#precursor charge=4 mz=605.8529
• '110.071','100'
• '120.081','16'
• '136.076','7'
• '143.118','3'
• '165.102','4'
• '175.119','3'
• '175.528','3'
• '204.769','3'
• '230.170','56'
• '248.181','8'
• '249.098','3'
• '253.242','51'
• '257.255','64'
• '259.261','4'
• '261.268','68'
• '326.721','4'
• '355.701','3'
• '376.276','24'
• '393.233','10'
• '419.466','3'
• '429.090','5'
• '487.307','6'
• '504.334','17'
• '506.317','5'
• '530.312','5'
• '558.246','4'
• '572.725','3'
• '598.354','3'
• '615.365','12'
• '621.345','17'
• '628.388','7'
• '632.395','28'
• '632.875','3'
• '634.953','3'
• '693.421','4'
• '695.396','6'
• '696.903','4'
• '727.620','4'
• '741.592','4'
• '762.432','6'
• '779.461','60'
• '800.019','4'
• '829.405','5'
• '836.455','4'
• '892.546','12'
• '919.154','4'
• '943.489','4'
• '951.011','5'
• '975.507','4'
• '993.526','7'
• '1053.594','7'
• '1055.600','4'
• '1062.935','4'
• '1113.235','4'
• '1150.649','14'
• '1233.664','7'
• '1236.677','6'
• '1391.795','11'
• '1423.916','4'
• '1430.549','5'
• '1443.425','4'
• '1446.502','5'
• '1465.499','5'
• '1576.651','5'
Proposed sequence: [+229.1629]-YIDGK[+229.1629]DLQHIFQQK[+229.1629] - confident, 99%
Calculated mass: 2419.3832 Da
Precursor mass error: -0.3 ppm
Matched intensity: 52%
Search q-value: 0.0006
Organism: Mytilus galloprovincialis
Neutral mass: 2419.382 Da
Interpreted peaks: 376.276 = y1, 504.334 = y2, 632.395 = y3, 779.461 = y4, 892.546 = y5, 393.233 = b1, 506.317 = b2, 621.345 = b3, 1150.649 = b6, 1391.795 = b8, 487.307 = y2-NH3, 615.365 = y3-NH3, 762.432 = y4-NH3, 530.312 = int. DGK[+229.1629], 110.071 = imm H, 120.081 = imm F, 136.076 = imm Y, 230.170 = cleaved tag

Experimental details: The specimen is from Mytilus galloprovincialis. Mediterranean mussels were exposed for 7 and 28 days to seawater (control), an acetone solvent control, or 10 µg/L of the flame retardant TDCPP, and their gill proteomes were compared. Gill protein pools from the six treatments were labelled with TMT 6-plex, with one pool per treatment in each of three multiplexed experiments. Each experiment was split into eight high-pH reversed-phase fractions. Experimental condition: run type: fraction series; material: gills; mixed conditions: control, solvent control (acetone) and TDCPP 10 µg/L at 7 and 28 days; extract: high pH reversed-phase peptide fraction; fraction: fraction 7. Enzyme used for proteolysis: trypsin. What were the spectra measured on? LTQ Orbitrap Elite.